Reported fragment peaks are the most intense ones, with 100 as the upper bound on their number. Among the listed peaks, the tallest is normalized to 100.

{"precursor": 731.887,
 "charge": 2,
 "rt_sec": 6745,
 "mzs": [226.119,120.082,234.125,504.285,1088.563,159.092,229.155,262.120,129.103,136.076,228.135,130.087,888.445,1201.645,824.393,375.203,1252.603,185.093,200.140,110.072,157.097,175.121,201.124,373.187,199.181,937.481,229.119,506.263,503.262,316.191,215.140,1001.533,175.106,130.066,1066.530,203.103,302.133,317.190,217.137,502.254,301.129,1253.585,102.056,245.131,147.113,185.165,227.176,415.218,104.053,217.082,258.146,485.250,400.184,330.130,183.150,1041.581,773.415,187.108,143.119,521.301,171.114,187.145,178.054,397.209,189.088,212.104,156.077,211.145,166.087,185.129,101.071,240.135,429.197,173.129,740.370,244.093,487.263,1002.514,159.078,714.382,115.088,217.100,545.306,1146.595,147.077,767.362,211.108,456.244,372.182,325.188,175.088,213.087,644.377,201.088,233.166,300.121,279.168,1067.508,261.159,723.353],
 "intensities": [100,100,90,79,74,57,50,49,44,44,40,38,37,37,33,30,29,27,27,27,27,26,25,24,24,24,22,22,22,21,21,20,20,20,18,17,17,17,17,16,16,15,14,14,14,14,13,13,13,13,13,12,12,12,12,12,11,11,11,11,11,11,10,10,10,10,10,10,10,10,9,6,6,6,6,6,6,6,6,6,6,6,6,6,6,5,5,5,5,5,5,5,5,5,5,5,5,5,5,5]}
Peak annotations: 101.071 [imm. Q] | 102.056 [imm. E] | 120.082 [imm. F] | 175.121 [y1] | 234.125 [a2] | 262.120 [b2] | 375.203 [b3] | 545.306 [y4] | 644.377 [y5] | 773.415 [y6] | 888.445 [y7] | 1001.533 [y8] | 1088.563 [y9] | 1201.645 [y10]
Possible peptides:
  NFLSLDEVQELR (99%)
Modifications: none
Backbone bonds with an ion: 8 of 11
Protein match: Phytanoyl-CoA dioxygenase (NEMVEDRAFT_v1g164778, A7S038)
Order not shown by the fragments: N1-F2, Q9-L11

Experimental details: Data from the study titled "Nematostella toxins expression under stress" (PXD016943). Sample: Nematostella vectensis. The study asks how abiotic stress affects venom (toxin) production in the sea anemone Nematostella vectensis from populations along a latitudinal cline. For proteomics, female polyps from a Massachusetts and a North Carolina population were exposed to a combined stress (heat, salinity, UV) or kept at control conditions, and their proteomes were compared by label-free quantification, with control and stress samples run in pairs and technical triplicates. The sample: material: whole polyps (3 females pooled); strain: North Carolina population; treatment: control (20 °C, normal conditions). Digestion: trypsin. Instrument and fragmentation method: Q Exactive, HCD.